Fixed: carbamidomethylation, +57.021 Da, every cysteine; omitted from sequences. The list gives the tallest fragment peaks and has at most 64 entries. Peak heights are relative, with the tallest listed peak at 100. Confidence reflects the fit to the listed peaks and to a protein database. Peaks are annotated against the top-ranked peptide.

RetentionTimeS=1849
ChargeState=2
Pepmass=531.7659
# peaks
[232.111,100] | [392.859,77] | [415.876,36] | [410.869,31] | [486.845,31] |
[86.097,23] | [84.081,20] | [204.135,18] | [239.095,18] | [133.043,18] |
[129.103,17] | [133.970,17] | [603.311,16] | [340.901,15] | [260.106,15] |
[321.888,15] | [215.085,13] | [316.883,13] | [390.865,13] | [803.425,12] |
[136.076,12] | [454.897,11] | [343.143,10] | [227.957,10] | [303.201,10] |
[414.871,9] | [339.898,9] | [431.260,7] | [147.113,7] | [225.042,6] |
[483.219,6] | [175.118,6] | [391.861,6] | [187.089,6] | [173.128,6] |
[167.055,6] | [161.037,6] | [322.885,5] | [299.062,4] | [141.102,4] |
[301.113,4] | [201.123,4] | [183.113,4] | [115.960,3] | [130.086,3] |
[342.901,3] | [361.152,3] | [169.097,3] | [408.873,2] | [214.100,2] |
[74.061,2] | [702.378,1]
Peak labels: 232.111 a_2, 84.081 immonium K-NH3, 204.135 y_2, 133.043 a_1, 129.103 y_1-H2O, 603.311 y_7, 260.106 b_2, 803.425 y_9, 343.143 b_3-H2O, 303.201 y_3, 431.260 y_5, 147.113 y_1, 301.113 int. GDGA, 130.086 y_1-NH3, 361.152 b_3, 74.061 immonium T, 702.378 y_8
First choice: CVTVGDGAVGK (prob. 0.99)
Elemental formula: C43H75N13O16S
Calculated monoisotopic mass: 1061.5175 Da

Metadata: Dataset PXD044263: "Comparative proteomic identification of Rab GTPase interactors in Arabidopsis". The sample was obtained from Arabidopsis thaliana. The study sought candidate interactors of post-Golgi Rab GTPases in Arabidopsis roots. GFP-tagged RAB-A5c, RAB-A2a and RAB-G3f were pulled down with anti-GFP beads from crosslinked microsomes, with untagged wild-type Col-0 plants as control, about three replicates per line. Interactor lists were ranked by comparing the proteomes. Experimental condition: strain: Col-0; material: roots; treatment: naphthyl acetic acid; dose: 5 µM; time: 3 days after treatment (17 days growth); medium: 0.3x Murashige and Skoog, 1% sucrose, liquid; extract: anti-GFP co-immunoprecipitation of crosslinked microsomes. The peptides come from proteins digested with trypsin. Instrument | Q Exactive.